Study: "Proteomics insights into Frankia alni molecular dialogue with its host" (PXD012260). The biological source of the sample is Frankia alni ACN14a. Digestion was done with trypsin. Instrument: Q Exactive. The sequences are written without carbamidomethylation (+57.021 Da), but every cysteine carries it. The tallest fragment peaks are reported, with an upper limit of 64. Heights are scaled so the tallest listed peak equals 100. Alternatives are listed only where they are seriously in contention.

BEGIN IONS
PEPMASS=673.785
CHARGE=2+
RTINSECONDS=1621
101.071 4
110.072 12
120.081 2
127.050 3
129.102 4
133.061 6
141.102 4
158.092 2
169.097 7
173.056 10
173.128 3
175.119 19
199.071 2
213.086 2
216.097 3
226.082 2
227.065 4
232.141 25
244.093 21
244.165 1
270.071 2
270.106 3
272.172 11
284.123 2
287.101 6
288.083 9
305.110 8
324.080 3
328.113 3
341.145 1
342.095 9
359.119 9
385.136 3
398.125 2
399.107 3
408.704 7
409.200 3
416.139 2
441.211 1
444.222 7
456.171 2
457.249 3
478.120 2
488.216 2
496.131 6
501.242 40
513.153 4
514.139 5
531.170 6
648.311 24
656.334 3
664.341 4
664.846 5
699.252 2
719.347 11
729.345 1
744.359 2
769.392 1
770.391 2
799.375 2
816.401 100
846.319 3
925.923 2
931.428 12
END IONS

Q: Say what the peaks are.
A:
816.401 → y(8)
501.242 → y(5)
232.141 → y(2)
648.311 → y(6)
244.093 → DQ internal
175.119 → y(1)
931.428 → y(9)
719.347 → y(7)
173.056 → b(2)
359.119 → DDQ internal
288.083 → b(3)
408.704 → y(8) 2+
444.222 → y(4)
169.097 → PA internal
531.170 → b(5)
514.139 → b(5)-NH3
101.071 → immonium Q
513.153 → b(5)-H2O
141.102 → PA-CO internal
846.319 → b(8)
216.097 → DQ-CO internal
270.106 → GPD internal
284.123 → DPA internal
456.171 → DQDP internal
213.086 → DP internal
699.252 → b(7)
270.071 → b(3)-H2O
120.081 → immonium F
416.139 → b(4)
158.092 → y(1)-NH3
799.375 → y(8)-NH3
341.145 → QDP internal

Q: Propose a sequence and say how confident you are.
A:
#1 GDDQDPAFGPDGR (0.99)

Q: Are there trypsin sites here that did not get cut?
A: Count: 0.

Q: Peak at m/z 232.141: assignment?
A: m/z 232.141: y(2), the last 2 residues (GR), charge 1+.

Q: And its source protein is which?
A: Serine/threonine protein kinase (FRAAL1583, Q0RQD7), residues 711 to 723.

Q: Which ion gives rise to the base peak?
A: You are looking at y(8) at m/z 816.401, which corresponds to the last 8 residues (PAFGPDGR), charge 1+.